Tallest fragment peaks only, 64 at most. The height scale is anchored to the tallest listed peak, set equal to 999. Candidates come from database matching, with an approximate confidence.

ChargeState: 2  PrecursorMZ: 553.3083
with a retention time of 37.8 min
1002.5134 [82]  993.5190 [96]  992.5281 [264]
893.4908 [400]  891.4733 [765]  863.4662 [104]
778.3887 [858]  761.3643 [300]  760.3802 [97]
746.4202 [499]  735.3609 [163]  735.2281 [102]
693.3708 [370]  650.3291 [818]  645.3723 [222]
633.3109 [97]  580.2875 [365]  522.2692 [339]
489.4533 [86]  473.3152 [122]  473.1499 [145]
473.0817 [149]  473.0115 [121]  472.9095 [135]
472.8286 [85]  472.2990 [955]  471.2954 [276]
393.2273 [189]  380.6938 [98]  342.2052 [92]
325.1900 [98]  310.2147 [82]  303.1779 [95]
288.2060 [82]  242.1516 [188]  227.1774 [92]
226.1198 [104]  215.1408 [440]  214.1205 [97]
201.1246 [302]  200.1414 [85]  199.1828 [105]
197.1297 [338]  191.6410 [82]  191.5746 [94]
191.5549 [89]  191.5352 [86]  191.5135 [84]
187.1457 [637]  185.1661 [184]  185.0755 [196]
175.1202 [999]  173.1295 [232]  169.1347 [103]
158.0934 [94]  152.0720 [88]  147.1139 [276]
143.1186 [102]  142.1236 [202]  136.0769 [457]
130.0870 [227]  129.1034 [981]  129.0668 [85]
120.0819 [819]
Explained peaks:
175.1202  y1+ +R
393.2273  y3+ +FA
522.2692  y4+ +E
650.3291  y5+ +Q
778.3887  y6+ +Q
891.4733  y7+ +L
992.5281  y8+ +T
215.1408  b2+ +LT
158.0934  y1-NH3+
760.3802  y6-H2O+
761.3643  y6-NH3+
380.6938  y6-H2O++
197.1297  b2-H2O+
310.2147  b3-H2O+
187.1457  a2+
242.1516  internal LQ
120.0819  immonium F
Rank 1: LTLQQEFAR - 99%
Mods: none
Formula: C49H80N14O15
Calculated monoisotopic mass: 1104.5928 Da
Matched intensity: 44%
Cleavages seen: 7 of 8
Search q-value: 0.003
From protein: Structure-specific endonuclease subunit SLX4 (SLX4, Q8IY92)
Precursor neutral mass: 1104.602 Da

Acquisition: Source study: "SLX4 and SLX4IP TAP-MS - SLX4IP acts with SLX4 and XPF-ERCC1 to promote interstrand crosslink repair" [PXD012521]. This one is from Homo sapiens. Recorded for this sample: strain: HEK293T; material: cells; treatment: untreated; extract: tandem affinity purification (streptavidin and S-protein beads). Digestion was done with trypsin. MS2 spectra: HCD, acquired on Q Exactive.